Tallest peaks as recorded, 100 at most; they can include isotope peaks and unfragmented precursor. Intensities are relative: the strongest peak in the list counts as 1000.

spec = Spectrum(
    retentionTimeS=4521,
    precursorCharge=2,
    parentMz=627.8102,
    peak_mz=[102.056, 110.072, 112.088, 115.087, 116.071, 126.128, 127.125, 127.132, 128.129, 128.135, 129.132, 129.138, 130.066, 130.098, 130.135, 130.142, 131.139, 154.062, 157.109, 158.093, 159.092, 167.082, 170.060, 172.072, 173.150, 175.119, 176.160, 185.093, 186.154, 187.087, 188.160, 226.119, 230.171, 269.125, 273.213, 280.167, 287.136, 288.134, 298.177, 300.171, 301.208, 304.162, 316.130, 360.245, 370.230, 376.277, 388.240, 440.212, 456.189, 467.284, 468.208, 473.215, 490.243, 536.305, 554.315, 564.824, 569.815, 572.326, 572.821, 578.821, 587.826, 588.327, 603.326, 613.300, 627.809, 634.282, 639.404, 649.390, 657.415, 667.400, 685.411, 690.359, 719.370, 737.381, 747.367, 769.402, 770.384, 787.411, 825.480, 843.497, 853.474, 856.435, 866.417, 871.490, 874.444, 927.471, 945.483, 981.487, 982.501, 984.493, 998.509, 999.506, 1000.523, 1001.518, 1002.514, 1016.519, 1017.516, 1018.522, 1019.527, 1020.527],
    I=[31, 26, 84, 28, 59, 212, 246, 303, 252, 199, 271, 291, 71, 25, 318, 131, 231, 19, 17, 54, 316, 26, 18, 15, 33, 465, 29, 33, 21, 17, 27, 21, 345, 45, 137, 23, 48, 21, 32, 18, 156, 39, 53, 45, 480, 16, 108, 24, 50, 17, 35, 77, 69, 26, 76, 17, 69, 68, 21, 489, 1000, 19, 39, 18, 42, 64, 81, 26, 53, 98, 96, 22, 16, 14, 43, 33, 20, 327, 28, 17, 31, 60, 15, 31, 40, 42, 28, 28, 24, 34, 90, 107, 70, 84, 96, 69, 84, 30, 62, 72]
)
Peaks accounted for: 102.06: Imm-E, 112.09: Imm-R-NH3, 126.13: tag reporter, 127.13: tag reporter, 127.13: tag reporter, 128.13: tag reporter, 128.14: tag reporter, 129.13: tag reporter, 129.14: tag reporter, 130.14: tag reporter, 130.14: tag reporter, 131.14: tag reporter, 157.11: y1-H2O, 158.09: y1-NH3, 159.09: Imm-W, 167.08: int(PS-H2O), 175.12: y1, 185.09: int(PS), 230.17: intact tag, 273.21: a1, 280.17: int(PSI-H2O), 287.14: y2-NH3, 288.13: int(WE-CO), 298.18: int(PSI), 300.17: int(IW), 301.21: b1, 304.16: y2, 316.13: int(WE), 370.23: b2-H3PO4, 440.21: a2, 467.28: b3-H3PO4, 468.21: b2, 473.22: y3-NH3, 490.24: y3, 554.32: b4-H3PO4, 578.82: prec-H3PO4²⁺, 603.33: y4, 613.30: int(PSIWE), 627.81: prec²⁺, 634.28: b4-H2O, 667.40: b5-H3PO4, 690.36: y5, 747.37: b5-H2O, 769.40: y6-H2O, 770.38: y6-NH3, 787.41: y6, 853.47: b6-H3PO4, 856.44: y7-H3PO4
Likeliest peptide: (tmt)-AS(ph)PSIWER (near certain, 99%)
Modifications: a TMT 6/10/11-plex tag on the N-terminus and phosphorylation on S2 | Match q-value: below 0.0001 | Taxon: Mus musculus | Measured neutral mass: 1253.606 Da

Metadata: Source species: Mus musculus. Urea lysis, trypsin digestion, TMT 6/10-plex labelling, pTyr IP plus IMAC, pSer/pThr motif IP, high-pH fractionation, Fe-NTA; nanoLC-MS/MS on Q Exactive Plus/HF-X Orbitrap, HCD. Conditions of this sample: method: TMT labelled, phosphopeptide enrichment, LC-MS/MS. Digestion: trypsin. Frag. method: HCD.